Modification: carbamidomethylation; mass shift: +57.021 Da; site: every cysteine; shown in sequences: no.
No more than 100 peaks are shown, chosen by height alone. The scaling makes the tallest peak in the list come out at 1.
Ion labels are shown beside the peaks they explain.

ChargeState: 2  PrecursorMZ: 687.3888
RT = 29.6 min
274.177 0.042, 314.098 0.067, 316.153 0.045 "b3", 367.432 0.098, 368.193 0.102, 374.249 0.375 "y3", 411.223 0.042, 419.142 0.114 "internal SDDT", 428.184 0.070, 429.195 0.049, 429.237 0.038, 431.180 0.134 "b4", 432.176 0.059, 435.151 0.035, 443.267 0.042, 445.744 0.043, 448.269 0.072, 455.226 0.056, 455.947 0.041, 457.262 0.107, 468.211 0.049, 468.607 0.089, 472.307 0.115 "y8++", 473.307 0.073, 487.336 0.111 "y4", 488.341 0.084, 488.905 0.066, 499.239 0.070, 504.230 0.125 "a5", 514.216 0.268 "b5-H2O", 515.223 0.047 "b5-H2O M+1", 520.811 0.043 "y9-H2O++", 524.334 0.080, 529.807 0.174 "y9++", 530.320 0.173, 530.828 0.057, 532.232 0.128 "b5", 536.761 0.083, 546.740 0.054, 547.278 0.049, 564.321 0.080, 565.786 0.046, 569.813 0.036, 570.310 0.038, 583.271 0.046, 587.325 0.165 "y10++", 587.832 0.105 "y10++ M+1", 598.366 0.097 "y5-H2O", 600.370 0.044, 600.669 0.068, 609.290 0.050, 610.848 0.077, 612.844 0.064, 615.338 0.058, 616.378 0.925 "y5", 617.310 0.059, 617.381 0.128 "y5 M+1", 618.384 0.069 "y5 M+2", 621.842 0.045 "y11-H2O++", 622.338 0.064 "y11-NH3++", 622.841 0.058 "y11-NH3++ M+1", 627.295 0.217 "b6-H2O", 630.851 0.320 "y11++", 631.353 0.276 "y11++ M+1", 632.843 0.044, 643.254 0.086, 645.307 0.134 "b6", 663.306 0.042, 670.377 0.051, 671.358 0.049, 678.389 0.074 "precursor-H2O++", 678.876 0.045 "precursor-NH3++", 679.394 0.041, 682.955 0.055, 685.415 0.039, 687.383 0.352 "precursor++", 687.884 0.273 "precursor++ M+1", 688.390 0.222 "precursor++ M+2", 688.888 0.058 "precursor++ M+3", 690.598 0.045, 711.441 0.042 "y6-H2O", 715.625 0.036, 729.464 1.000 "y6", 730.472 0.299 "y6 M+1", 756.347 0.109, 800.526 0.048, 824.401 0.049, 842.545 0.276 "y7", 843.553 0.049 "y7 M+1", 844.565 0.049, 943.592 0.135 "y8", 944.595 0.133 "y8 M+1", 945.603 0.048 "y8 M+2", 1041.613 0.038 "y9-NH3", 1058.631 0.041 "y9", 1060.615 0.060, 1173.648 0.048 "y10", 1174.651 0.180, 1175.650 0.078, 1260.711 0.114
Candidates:
- LSDDTLLEIAKR	99%
PTMs: none; Precursor mass error: +5.0 ppm; Bonds covered: 9 of 11; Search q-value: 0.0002; Neutral mass: 1372.763 Da

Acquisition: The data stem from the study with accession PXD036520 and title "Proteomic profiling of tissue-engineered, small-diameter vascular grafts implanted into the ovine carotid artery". organism=Ovis aries. Proteomic profiling of biodegradable small-diameter tissue-engineered vascular grafts explanted from the sheep carotid artery after long-term implantation, to find molecular signatures of graft remodelling or failure. Grafts are compared with intact contralateral carotid arteries from the same animals. enzyme=trypsin. Tandem mass spectra were obtained on timsTOF Pro.